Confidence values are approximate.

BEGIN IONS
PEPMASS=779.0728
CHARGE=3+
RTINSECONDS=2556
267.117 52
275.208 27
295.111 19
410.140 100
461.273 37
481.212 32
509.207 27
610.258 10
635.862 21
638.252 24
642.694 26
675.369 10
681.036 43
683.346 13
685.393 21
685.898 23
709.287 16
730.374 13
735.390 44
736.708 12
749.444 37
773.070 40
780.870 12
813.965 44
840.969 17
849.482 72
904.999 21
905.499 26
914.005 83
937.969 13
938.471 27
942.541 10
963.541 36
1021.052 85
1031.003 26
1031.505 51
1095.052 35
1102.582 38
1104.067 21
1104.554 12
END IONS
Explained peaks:
267.117	a(2)
275.208	y(2)
295.111	b(2)
410.140	b(3)
461.273	y(4)
481.212	a(4)
509.207	b(4)
610.258	a(5)
635.862	y(11)(2+)
638.252	b(5)
642.694	y(17)(3+)
681.036	y(18)(3+)
685.393	y(12)(2+)
685.898	y(12)(2+) 13C
709.287	b(6)
735.390	y(19)(3+)
749.444	y(13)(2+)
773.070	precursor-H2O(3+)
813.965	y(14)(2+)
840.969	y(15)-NH3(2+)
849.482	y(15)(2+)
904.999	y(16)-H2O(2+)
905.499	y(16)-NH3(2+)
914.005	y(16)(2+)
937.969	b(16)(2+)
938.471	b(16)(2+) 13C
942.541	y(8)
963.541	y(17)(2+)
1021.052	y(18)(2+)
1031.003	b(18)(2+)
1031.505	b(18)(2+) 13C
1095.052	b(19)(2+)
1102.582	y(19)(2+)
Interpretation: MYDVEAEKVNTLIRPDGEKK - secure, 99%
Chemical formula: C101H167N27O34S
Monoisotopic mass: 2334.1889 Da
Precursor mass error: +3.3 ppm
Share of listed intensity explained: 93%
Backbone bonds with an ion: 13 of 19
Neutral mass: 2334.197 Da

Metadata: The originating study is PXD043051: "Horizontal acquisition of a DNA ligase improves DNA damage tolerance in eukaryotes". The sample was obtained from Adineta vaga. The sample: material: whole animal soluble protein extract. Protein digestion was performed with trypsin. These spectra were measured on timsTOF Pro.